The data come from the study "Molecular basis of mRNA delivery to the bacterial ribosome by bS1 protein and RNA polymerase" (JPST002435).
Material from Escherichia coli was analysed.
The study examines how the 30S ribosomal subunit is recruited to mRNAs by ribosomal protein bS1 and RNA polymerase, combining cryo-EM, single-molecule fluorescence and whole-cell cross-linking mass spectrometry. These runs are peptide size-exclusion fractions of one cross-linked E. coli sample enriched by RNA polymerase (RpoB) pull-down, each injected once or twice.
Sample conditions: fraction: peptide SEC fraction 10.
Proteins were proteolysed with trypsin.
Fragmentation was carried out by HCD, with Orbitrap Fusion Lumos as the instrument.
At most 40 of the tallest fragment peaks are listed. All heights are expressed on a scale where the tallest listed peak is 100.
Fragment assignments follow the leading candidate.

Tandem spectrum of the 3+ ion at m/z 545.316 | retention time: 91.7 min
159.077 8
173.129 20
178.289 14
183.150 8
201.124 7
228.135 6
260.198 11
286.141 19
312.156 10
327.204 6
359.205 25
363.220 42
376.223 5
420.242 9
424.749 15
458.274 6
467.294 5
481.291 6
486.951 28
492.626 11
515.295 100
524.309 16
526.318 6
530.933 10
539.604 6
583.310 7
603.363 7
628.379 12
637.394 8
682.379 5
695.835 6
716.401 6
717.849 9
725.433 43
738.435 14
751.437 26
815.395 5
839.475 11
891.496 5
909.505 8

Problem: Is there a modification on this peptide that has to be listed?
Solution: No, none to report.

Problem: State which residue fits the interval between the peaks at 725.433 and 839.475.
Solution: For a gap of 114.042, the match is asparagine (N), with residue mass 114.043.

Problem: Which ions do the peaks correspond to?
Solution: 159.077 = b2; 228.135 = a3; 312.156 = int(PVD); 327.204 = int(VLN); 359.205 = y3; 363.220 = y7++; 420.242 = y8++; 458.274 = y4; 492.626 = y14+++; 515.295 = y5; 524.309 = int(PVDIV); 526.318 = y10++; 583.310 = b6; 628.379 = y6; 637.394 = int(PVDIVL); 682.379 = b7; 725.433 = y7; 738.435 = y14++; 839.475 = y8; 891.496 = b9-H2O; 909.505 = b9

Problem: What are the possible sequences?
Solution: GTPVDIVLNPLGVPSR (confidence 99%)